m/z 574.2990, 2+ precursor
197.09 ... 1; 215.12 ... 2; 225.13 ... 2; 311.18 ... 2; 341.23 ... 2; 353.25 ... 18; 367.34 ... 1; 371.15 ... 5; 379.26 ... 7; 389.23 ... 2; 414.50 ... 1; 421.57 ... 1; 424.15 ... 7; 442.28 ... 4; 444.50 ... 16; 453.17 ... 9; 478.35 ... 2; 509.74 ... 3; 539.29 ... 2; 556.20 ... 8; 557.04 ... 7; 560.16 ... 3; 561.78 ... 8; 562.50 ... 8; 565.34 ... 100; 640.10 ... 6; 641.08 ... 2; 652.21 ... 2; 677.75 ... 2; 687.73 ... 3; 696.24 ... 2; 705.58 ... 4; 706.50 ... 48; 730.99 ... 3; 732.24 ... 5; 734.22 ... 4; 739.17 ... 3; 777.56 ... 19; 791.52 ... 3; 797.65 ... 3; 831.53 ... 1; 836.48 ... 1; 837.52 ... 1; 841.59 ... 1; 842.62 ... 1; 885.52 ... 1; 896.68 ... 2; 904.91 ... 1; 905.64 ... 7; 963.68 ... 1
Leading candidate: EIQAPMVGHR[Label:13C(6)15N(4)]
Confidence: near certain
Runners-up: none found
Mods: a heavy SILAC label on R10
Formula: C42[13C]6H80N12[15N]4O14S
Monoisotopic mass: 1146.5843 Da
Bonds covered: 6 of 9
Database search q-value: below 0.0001
Neutral mass: 1146.583 Da
Peaks accounted for:
| m/z | ion |
|---|---|
| 353.25 | b3-H2O |
| 371.15 | b3 |
| 379.26 | y3 |
| 389.23 | y7++ |
| 424.15 | b4-H2O |
| 442.28 | b4 |
| 453.17 | y8++ |
| 478.35 | y4 |
| 539.29 | b5 |
| 565.34 | precursor-H2O++ |
| 706.50 | y6 |
| 777.56 | y7 |
| 905.64 | y8 |

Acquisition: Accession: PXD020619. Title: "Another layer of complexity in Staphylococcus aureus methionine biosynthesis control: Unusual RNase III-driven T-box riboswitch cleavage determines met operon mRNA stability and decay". The sample material stems from Staphylococcus aureus subsp. aureus str. Newman. Conditions of this sample: strain: Newman; material: cells; medium: chemically defined medium without methionine; treatment: methionine addition after methionine deprivation; dose: 10 mM methionine. Proteolysis: trypsin. Fragment m/z values are accurate only to about 0.5.